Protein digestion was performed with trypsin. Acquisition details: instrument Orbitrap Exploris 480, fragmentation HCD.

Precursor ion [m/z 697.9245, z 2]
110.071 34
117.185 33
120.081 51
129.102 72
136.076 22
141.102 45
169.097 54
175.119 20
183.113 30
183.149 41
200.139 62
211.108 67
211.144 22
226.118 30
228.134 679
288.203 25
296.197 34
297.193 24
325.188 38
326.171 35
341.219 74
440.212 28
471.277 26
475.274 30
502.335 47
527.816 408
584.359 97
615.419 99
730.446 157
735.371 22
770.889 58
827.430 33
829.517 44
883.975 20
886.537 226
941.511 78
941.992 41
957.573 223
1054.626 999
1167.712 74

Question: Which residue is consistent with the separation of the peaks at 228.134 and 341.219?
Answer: For a gap of 113.085, the match is leucine or isoleucine (L/I), with residue mass 113.084.

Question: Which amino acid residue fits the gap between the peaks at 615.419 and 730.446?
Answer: The separation is 115.027, consistent with aspartate (D) at residue mass 115.027.

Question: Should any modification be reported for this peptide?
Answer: No, none to report.

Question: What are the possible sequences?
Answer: LNLPAGVDITIRI
Assignment confidence: 0.99

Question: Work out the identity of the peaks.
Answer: 288.20: y2, 502.34: y4, 615.42: y5, 730.45: y6, 829.52: y7, 886.54: y8, 957.57: y9, 1054.63: y10, 527.82: y10++, 1167.71: y11, 584.36: y11++, 228.13: b2, 341.22: b3, 211.11: b2-NH3, 200.14: a2, 141.10: PA-CO internal, 169.10: PA internal, 183.15: LP-CO internal, 211.14: LP internal, 226.12: PAG internal, 325.19: NLP internal, 440.21: PAGVD internal